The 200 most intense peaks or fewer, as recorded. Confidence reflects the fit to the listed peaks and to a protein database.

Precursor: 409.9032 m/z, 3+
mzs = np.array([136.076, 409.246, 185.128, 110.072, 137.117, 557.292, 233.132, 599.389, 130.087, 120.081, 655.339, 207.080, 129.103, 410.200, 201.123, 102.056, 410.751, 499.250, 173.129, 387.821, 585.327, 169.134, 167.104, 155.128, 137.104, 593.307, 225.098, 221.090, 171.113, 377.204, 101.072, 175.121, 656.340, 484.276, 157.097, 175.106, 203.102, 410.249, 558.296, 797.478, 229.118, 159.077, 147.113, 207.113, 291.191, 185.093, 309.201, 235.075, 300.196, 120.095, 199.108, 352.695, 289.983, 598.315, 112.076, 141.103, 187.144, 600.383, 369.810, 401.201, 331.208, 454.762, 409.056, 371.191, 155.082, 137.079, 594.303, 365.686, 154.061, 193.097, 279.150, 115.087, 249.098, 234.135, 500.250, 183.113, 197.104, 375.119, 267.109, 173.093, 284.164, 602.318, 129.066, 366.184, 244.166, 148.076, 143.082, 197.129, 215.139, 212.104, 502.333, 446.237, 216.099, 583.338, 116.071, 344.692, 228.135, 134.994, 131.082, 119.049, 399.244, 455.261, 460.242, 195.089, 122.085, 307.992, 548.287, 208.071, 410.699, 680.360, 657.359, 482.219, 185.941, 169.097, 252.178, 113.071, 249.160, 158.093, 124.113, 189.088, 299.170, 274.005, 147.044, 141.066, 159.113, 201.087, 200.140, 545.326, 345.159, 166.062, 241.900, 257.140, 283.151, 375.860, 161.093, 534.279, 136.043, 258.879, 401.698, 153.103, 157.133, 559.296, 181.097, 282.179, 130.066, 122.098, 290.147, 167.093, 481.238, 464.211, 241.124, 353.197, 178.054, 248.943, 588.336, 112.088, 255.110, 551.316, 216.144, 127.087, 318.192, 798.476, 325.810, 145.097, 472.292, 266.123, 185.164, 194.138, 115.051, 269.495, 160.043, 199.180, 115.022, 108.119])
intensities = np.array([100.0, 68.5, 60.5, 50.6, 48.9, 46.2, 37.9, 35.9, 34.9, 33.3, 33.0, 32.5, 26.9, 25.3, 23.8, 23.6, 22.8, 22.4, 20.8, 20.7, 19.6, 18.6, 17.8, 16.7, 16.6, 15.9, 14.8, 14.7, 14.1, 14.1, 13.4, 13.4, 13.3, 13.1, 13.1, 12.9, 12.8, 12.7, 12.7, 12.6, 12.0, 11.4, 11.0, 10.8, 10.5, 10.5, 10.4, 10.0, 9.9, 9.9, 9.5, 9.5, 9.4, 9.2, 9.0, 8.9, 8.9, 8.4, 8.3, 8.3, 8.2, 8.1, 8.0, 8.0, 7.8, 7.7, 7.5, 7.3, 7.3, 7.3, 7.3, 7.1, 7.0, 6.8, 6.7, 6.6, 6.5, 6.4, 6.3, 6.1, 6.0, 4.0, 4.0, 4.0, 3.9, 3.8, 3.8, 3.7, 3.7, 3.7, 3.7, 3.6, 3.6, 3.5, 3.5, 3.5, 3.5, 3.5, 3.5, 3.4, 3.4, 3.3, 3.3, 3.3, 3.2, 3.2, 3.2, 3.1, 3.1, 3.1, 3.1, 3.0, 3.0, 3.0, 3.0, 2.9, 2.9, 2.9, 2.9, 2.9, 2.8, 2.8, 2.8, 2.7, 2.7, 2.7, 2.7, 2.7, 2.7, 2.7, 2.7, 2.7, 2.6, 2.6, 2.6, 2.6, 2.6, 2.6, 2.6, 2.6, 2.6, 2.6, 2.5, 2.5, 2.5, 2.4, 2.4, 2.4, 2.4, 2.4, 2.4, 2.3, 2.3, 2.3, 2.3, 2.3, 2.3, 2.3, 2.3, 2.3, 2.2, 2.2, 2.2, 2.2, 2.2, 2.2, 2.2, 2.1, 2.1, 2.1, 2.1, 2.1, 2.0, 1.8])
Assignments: 155.128 (y1 +K(+8.01)); 252.178 (y2 +P); 309.201 (y3 +G); 502.333 (y5 +GK(+8.01)); 599.389 (y6 +P); 300.196 (y6(2+)); 797.478 (y8 +PT); 399.244 (y8(2+)); 203.102 (b2 +TT); 137.117 (y1-18); 291.191 (y3-18); 454.762 (y9-18(2+)); 185.093 (b2-18); 284.164 (b3-18); 175.106 (a2); 102.056 (imm E); 455.261 (y9-18(2+)+i); 798.476 (y8+i)
Possible identities:
* TTVEPTPGK(+8.01)GPK(+8.01) (weak, 60%)

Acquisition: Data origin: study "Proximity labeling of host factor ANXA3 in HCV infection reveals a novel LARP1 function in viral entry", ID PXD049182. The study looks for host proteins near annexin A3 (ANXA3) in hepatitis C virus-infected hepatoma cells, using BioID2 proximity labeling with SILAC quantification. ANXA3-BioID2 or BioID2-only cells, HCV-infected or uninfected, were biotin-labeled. Protein cleavage by trypsin. The instrument in this experiment was Q Exactive; ions were fragmented by HCD.